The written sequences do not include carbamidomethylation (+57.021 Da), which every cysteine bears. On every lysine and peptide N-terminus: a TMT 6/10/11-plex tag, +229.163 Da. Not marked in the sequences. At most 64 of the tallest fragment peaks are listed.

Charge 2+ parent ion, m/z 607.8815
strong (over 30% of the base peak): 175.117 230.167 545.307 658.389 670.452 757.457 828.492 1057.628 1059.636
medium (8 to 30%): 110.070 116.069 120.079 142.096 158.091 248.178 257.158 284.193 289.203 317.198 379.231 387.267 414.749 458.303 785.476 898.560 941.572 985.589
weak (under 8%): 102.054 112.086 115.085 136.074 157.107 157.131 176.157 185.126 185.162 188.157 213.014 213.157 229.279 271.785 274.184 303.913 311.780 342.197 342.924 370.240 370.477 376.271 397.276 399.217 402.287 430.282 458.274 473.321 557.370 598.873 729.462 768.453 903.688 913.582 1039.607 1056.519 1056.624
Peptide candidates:
  SLDLVAIVR (prob. 0.99)
Share of listed intensity explained: 68% | From protein: Beta-galactosidase (NEMVEDRAFT_v1g167821, A7S8R3) | Location: 106-114 | Organism: Nematostella vectensis
Matched peaks:
mz,ion
175.117,y1 +R
274.184,y2 +V
387.267,y3 +I
458.303,y4 +A
557.370,y5 +V
670.452,y6 +L
785.476,y7 +D
898.560,y8 +L
317.198,b1 +S
430.282,b2 +L
545.307,b3 +D
658.389,b4 +L
757.457,b5 +V
828.492,b6 +A
941.572,b7 +I
157.107,y1-H2O
158.091,y1-NH3
257.158,y2-NH3
370.240,y3-NH3
768.453,y7-NH3
289.203,a1
402.287,a2
729.462,a5
913.582,a7
598.873,p-H2O²⁺
157.131,internal AI-CO
185.126,internal AI
185.162,internal LV-CO
213.157,internal LV
284.193,internal LVA
342.197,internal LDL
397.276,internal LVAI
399.217,internal DLVA
112.086,Imm-R-NH3
230.167,tag ion

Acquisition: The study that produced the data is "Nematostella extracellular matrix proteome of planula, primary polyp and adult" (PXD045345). The sample was prepared from Nematostella vectensis. Experimental condition: material: decellularized mesoglea (extracellular matrix). For digestion, trypsin was used. Source instrument: Q Exactive.